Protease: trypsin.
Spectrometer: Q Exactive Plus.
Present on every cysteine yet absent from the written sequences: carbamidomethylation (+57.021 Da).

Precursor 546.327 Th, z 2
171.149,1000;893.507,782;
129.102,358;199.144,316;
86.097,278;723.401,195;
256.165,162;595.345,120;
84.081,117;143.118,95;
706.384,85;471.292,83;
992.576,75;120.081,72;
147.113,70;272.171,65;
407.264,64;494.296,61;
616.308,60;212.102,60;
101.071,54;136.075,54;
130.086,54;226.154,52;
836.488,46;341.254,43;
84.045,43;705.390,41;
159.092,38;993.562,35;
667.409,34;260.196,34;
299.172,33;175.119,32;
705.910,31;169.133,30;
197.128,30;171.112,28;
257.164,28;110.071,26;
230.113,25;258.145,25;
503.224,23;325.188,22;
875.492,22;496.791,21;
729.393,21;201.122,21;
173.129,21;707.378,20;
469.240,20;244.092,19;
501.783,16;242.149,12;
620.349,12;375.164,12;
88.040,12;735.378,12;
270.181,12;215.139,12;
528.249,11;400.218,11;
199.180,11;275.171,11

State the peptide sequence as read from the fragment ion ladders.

Taking the precursor at m/z 546.327 with its charge of 2+, we get a neutral mass of 1090.639 Da.

y fragments, read from the C-terminus, starting with one water and one proton (19.018):
y1 147.113: +128.095 = K
y2 260.196: +113.083 = L/I
y3 407.264: +147.068 = F
y4 494.296: +87.032 = S
y5 595.345: +101.049 = T
y6 723.401: +128.056 = Q
y7 836.488: +113.087 = L/I
y8 893.507: +57.019 = G
y9 992.576: +99.069 = V
Delta mass, final y ion to intact peptide (MH+): 99.07 = V

b fragments, read from the N-terminus, starting with one proton (1.007):
b2 199.144: +198.137 = possibly V + V
b3 256.165: +57.021 = G

Peptide match VVGIQTSFLK; calc. mass 1090.639 Da. The steps do not tell L from I, so the letters chosen there are not shown by the ladders.

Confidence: firm
Marked peaks: 84.045 = imm(Q-NH3), 84.081 = imm(K-NH3), 86.097 = imm(L/I), 101.071 = imm(Q), 120.081 = imm(F), 129.102 = y1-H2O, 130.086 = y1-NH3, 143.118 = int. GI-CO, 147.113 = y1, 171.112 = int. GI, 171.149 = a2, 199.144 = b2, 212.102 = int. QT-H2O, 230.113 = int. QT, 242.149 = int. IQ, 256.165 = b3, 260.196 = y2, 270.181 = int. VGI, 299.172 = int. GIQ, 400.218 = int. GIQT, 407.264 = y3, 494.296 = y4, 496.791 = y9²⁺, 595.345 = y5, 705.390 = y6-H2O, 723.401 = y6, 836.488 = y7, 875.492 = y8-H2O, 893.507 = y8, 992.576 = y9